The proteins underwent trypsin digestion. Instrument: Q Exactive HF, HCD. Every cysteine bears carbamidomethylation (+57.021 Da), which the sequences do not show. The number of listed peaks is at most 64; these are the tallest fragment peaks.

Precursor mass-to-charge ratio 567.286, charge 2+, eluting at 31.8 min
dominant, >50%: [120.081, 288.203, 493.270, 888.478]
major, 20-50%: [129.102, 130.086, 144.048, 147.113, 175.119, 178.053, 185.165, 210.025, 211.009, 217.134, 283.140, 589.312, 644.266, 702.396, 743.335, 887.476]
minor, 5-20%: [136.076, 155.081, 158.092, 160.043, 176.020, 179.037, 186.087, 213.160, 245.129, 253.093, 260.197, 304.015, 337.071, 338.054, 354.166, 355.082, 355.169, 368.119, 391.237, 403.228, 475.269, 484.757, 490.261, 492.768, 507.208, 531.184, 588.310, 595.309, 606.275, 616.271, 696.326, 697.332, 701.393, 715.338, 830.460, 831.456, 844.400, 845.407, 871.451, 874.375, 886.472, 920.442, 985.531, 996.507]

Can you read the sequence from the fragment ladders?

For precursor m/z 567.286 and charge 2+: neutral mass 1132.557 Da.

From the C-terminus, the y series, with water plus one proton (19.018) as its origin:
y1 147.113: +128.095 = K
y2 260.197: +113.084 = L/I
y3 391.237: +131.040 = M
y? 996.507: +605.270 = an unresolved gap
From the last y ion up to MH+: 137.06 = H

b fragments, read from the N-terminus, starting with one proton (1.007):
b2 253.093: +252.086 = a mass that would fit D + H
b3 368.119: +115.026 = D
b4 531.184: +163.065 = Y
b5 644.266: +113.082 = L/I
b6 743.335: +99.069 = V
b7 874.375: +131.040 = M
From the last b ion to the whole peptide (MH+ - H2O): 241.18 = a mass that would fit K + L/I

b 253.093 plus y 996.507 differs from the neutral mass plus two protons by 115.03 = D

Record: peptide HDDYLVMLK, matched; mass 1132.559 Da, calculated. The mass differences alone cannot distinguish L from I.

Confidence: firm
Ions assigned:
- 147.113: y1
- 260.197: y2
- 391.237: y3
- 996.507: y8
- 253.093: b2
- 368.119: b3
- 531.184: b4
- 644.266: b5
- 743.335: b6
- 874.375: b7
- 129.102: y1-H2O
- 130.086: y1-NH3
- 616.271: a5
- 715.338: a6
- 507.208: int(DDYL)
- 136.076: imm(Y)